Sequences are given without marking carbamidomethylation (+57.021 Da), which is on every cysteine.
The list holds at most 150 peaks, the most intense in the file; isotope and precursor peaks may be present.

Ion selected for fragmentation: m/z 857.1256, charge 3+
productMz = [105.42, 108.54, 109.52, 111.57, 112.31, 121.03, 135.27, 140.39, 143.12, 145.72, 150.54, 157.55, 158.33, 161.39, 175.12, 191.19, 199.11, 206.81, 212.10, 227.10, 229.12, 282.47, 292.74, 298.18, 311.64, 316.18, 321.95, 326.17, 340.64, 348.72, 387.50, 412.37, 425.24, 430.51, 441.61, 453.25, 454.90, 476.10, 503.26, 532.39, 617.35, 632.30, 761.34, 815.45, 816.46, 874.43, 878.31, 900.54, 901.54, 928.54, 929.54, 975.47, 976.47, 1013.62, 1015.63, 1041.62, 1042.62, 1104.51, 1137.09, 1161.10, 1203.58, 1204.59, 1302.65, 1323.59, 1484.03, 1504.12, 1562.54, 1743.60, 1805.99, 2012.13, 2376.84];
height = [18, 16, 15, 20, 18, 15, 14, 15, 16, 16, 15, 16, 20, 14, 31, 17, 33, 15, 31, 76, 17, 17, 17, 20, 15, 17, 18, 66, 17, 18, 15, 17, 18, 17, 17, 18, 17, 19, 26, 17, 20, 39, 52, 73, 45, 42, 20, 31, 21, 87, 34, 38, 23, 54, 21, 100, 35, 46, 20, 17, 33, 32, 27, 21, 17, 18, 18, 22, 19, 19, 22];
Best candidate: RNFNLLGLLPEVVETIEEQAER (prob. 99%)
Mods: none
Matched intensity: 50%
Protein: NAD-dependent malic enzyme (maeA, Q8XAS9)
Position in protein: 38-59
Protein's organism: Escherichia coli
Stretches of unproven order: R1-G7, P10-E11, Q19-E21
Marked peaks:
  175.12 y1
  326.17 PEV internal
  425.24 PEVV internal
  503.26 y4
  632.30 y5
  761.34 y6
  815.45 b7
  816.46 b7+i
  874.43 y7
  900.54 a8
  901.54 a8+i
  928.54 b8
  929.54 b8+i
  975.47 y8
  976.47 y8+i
  1013.62 a9
  1041.62 b9
  1042.62 b9+i
  1104.51 y9
  1203.58 y10
  1204.59 y10+i
  1302.65 y11

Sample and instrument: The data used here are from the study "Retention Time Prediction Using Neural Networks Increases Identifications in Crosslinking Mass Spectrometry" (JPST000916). Derived from Escherichia coli. Experimental condition: strain: K-12 BW25113; material: cell lysate (soluble high molecular weight proteome); treatment: crosslinked with disuccinimidyl suberate; extract: SEC fractions pooled, SCX and hSAX fractionation; fraction: SCX 18, hSAX 10. Protein cleavage by trypsin. Instrument used: Q Exactive.